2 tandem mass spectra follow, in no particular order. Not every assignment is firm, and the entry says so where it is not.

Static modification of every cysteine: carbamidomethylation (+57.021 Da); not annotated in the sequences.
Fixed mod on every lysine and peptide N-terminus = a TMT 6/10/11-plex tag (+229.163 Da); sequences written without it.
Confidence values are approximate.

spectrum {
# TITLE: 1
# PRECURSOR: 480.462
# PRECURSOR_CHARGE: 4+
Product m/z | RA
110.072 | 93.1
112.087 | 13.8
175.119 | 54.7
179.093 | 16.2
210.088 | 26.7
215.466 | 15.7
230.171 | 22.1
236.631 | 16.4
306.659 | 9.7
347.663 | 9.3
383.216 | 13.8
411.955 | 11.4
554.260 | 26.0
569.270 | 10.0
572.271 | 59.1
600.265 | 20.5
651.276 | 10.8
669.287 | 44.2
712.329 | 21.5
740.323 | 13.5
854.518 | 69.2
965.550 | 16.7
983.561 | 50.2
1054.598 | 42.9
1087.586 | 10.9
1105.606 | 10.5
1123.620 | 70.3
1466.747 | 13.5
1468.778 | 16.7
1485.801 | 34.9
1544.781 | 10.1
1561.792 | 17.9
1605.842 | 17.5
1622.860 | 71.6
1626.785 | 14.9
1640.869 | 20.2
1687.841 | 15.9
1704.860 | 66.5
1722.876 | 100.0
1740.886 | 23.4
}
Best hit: not identified

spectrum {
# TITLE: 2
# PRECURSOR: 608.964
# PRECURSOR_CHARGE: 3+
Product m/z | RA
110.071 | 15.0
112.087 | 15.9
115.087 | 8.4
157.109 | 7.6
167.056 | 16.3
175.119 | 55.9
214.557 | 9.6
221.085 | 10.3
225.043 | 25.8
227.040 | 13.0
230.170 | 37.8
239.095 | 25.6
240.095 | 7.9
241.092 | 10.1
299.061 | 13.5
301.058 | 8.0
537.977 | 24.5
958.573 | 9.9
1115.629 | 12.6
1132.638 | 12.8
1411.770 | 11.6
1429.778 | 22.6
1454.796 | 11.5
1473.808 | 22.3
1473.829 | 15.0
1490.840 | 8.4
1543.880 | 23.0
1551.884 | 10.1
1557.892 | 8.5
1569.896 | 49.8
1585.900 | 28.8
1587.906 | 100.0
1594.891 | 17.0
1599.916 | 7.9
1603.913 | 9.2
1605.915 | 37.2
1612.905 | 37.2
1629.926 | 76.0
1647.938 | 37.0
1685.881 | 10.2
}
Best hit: KGGSTSSS[Phospho]PS[Phospho]RR
Est. probability: 0.30
Runners-up: KGGSTSS[Phospho]SPS[Phospho]RR (0.05)
The doubt is over which residue is modified.
Peak assignments, taking the likeliest candidate:
y1 175.119
y1-18 157.109
b6-18 958.573
b8-98 1132.638
R-17 immonium 112.087
tag ion 230.170

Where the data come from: In terms of species, the sample is from Homo sapiens. Human iPSC-derived alveolar epithelial type 2 cells (iAEC2s) engineered with a doxycycline-inducible oncogenic KRAS G12D cassette were used to model the earliest events of lung adenocarcinoma initiation. Dox-exposed and vehicle-exposed cells were compared by TMT-labelled deep proteomics and phosphoproteomics; all eight samples were pooled in one TMT set, so every run holds both conditions. Cleaved with trypsin. Which instrument? Q Exactive HF-X. Processing: isotope clusters collapsed and converted to charge 1; other peaks left as measured.